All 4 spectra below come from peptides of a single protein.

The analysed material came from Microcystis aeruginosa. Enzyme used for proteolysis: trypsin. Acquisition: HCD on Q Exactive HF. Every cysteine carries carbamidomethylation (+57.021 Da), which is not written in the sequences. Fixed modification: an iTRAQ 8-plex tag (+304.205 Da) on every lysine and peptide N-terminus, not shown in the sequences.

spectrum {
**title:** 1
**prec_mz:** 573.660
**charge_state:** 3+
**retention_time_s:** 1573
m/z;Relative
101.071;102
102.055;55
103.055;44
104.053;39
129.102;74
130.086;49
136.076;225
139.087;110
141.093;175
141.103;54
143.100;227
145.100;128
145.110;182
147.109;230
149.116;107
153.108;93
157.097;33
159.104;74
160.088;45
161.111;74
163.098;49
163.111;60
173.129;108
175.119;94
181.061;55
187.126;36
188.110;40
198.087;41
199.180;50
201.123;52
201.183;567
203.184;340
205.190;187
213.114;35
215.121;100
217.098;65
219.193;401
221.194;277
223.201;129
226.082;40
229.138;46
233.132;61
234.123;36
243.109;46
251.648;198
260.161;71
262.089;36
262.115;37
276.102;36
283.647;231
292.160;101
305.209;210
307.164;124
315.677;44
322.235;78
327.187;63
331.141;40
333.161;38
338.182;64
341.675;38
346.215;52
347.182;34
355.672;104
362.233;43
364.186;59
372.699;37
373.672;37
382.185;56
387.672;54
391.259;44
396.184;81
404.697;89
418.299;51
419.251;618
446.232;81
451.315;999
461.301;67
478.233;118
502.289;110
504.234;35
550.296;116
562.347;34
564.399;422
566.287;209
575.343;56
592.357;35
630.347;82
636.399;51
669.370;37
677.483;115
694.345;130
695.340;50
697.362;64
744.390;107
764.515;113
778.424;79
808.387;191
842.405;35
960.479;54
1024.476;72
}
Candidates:
  NM[+15.9949]QNFSLLK [high, 99%]
Identified fragments:
451.315: y1+
419.251: b1+
564.399: y2+
305.209: cleaved tag
566.287: b2+
808.387: b4+
694.345: b3+
677.483: y3+
764.515: y4+
502.289: b2-CH4SO+
744.390: b4-CH4SO+
101.071: imm Q
630.347: b3-CH4SO+
1024.476: b6-H2O+
391.259: a1+
104.053: imm M

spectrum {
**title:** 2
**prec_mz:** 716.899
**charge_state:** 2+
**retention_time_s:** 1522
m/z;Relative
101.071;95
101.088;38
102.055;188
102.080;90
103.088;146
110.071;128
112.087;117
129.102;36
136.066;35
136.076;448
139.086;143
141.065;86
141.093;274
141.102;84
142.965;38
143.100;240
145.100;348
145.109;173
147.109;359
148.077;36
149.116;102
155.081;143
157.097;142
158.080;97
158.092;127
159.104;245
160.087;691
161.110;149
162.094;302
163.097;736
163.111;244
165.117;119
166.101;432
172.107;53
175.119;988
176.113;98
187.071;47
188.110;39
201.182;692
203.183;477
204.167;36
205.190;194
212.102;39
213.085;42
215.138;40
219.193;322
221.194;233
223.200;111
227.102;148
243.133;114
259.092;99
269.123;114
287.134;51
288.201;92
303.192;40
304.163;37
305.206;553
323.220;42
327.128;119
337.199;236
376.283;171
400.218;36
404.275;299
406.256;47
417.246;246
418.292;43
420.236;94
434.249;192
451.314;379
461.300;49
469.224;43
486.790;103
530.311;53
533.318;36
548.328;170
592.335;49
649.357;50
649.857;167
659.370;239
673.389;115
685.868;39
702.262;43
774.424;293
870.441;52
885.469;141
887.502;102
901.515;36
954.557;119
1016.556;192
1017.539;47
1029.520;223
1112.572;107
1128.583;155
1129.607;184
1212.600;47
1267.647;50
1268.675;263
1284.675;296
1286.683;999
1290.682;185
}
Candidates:
  VGSPEIEIER [high, 99%]
Identified fragments:
175.119: y1+
404.275: b1+
774.424: b5+
417.246: y3+
659.370: y5+
1029.520: y9+
1016.556: b7+
102.055: imm E
376.283: a1+
548.328: b3+
885.469: y7+
158.092: y1-NH3+
112.087: imm R-NH3
887.502: b6+
287.134: y2-NH3+
461.300: b2+
304.163: y2+
400.218: y3-NH3+

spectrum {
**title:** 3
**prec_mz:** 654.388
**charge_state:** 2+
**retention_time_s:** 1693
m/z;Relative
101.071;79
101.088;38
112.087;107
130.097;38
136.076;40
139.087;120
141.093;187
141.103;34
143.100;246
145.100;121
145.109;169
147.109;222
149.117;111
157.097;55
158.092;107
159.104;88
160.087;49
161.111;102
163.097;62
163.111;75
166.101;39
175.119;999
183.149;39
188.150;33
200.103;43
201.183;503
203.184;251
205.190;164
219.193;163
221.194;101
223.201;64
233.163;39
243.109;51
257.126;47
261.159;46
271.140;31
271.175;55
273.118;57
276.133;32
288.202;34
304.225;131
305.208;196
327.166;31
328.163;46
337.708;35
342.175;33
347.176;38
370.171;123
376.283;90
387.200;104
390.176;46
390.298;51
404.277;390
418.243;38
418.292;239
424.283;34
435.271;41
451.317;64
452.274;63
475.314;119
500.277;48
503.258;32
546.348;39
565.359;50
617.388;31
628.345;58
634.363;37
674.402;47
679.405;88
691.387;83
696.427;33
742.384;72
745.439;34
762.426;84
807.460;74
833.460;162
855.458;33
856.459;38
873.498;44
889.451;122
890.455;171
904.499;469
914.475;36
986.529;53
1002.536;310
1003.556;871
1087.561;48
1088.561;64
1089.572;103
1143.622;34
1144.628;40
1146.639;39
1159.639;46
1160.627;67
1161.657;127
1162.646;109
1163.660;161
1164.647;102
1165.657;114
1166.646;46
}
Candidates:
  VAAAGAQFLR [high, 99%]
Identified fragments:
175.119: y1+
1003.556: b8-NH3+
904.499: y9+
404.277: b1+
305.208: cleaved tag
833.460: y8+
475.314: b2+
112.087: imm R-NH3
158.092: y1-NH3+
376.283: a1+
762.426: y7+
691.387: y6+
101.071: imm Q
271.175: y2-NH3+
674.402: b5+
873.498: b7+
200.103: AAG internal
435.271: y3+
546.348: b3+
418.243: y3-NH3+
634.363: y5+
745.439: b6+
288.202: y2+
271.140: AAAG internal
617.388: b4+

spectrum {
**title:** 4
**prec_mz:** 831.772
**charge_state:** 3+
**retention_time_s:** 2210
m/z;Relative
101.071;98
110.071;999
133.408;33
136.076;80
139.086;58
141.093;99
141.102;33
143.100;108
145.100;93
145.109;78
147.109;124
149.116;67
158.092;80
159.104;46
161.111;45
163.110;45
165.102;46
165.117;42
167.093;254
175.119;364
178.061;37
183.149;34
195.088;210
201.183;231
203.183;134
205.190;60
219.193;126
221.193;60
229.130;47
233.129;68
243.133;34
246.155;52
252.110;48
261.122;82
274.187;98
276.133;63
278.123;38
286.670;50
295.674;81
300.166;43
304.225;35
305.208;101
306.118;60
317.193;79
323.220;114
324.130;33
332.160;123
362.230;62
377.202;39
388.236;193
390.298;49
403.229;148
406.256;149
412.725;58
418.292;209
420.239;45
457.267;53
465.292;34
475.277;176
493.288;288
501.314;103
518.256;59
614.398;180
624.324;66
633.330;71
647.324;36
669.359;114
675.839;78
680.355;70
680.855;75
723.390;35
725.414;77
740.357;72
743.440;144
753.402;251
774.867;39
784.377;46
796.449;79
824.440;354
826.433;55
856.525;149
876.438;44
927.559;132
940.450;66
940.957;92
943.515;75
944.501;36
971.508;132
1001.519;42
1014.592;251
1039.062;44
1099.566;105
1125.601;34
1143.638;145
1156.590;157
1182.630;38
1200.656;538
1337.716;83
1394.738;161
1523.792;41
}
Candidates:
  TSPYAFQGHGESALELLAAAR [high, 99%]
Identified fragments:
110.071: imm H
1200.656: y12+
175.119: y1+
824.440: b5+
493.288: b2+
167.093: GH-CO internal
753.402: b4+
1014.592: y10+
195.088: GH internal
388.236: y4+
614.398: y6+
475.277: b2-H2O+
1394.738: y14+
1156.590: b8+
406.256: b1+
856.525: y8+
1143.638: y11+
743.440: y7+
927.559: y9+
971.508: b6+
332.160: PYA internal
669.359: y13++
1099.566: b7+
501.314: y5+
101.071: imm Q
940.957: b15++ isotope
1337.716: y13+
261.122: PY internal
158.092: y1-NH3+
136.076: imm Y
796.449: a5+
317.193: y3+
675.839: b10++
725.414: a4+
943.515: a6+
740.357: b11++
233.129: PY-CO internal
940.450: b15++
276.133: FQ internal
306.118: HGE-H2O internal
826.433: y16-H2O++
246.155: y2+
252.110: GHG internal
229.130: y2-NH3+
300.166: y3-NH3+
774.867: b12-H2O++
1182.630: y12-H2O+
647.324: b9++
243.133: LE internal
465.292: a2+
324.130: HGE internal

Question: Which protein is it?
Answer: Carboxysome formation protein (ccmA, B0JPE1).

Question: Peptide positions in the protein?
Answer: VGSPEIEIER (7-16), VAAAGAQFLR (124-133), TSPYAFQGHGESALELLAAAR (141-161), NMQNFSLLK (194-202).

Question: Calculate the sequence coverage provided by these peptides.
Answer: 50/351 residues (14%).